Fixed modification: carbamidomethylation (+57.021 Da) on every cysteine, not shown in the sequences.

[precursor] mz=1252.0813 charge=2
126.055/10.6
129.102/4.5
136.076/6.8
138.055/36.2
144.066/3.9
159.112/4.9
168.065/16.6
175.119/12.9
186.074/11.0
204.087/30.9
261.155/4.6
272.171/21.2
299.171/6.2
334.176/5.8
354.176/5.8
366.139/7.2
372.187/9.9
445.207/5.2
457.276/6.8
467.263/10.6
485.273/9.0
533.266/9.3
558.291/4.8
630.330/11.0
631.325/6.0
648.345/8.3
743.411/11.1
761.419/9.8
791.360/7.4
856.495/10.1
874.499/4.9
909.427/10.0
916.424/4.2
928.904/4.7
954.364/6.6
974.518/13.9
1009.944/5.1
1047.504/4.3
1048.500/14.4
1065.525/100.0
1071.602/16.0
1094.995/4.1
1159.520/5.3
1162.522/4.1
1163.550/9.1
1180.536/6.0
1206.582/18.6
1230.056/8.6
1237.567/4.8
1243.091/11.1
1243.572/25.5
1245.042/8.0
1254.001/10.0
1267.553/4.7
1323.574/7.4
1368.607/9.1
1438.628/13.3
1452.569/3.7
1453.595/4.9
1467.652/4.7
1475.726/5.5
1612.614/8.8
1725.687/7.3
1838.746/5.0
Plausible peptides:
1. SVQGLYLLCECDGTVCYGRPR 99%
Molecular formula: C105H167N31O34S3; Calculated monoisotopic mass: 2502.1454 Da; Mass error: +1.1 ppm; Intensity explained: 50%; Cleavages seen: 9 of 20; Source protein: Fascin-3 (FSCN3, Q9NQT6); Organism: Homo sapiens; Precursor neutral mass: 2502.148 Da; Order taken from the database: S1-Q3, Y6-L7, C9-C11, G13-R19
Annotation: [(1065.525, "y9+"), (1243.572, "precursor-NH3++"), (272.171, "y2+"), (1048.500, "y9-NH3+"), (1438.628, "b12+"), (175.119, "y1+"), (743.411, "b7-H2O+"), (630.330, "b6-H2O+"), (467.263, "b5-H2O+"), (856.495, "b8-H2O+"), (372.187, "b4+"), (761.419, "b7+"), (485.273, "b5+"), (1612.614, "y13-NH3+"), (791.360, "y6-NH3+"), (136.076, "immonium Y"), (457.276, "a5+"), (299.171, "QGL internal"), (631.325, "y5-NH3+"), (1180.536, "y10+"), (354.176, "b4-H2O+"), (334.176, "GLY internal"), (1009.944, "y16++"), (159.112, "a2+"), (874.499, "b8+"), (1047.504, "y9-H2O+"), (1094.995, "y18++")]

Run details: The biological source of the sample is Homo sapiens. Conditions of this sample: material: ejaculated spermatozoa. Proteins were proteolysed with trypsin. Fragmentation | HCD.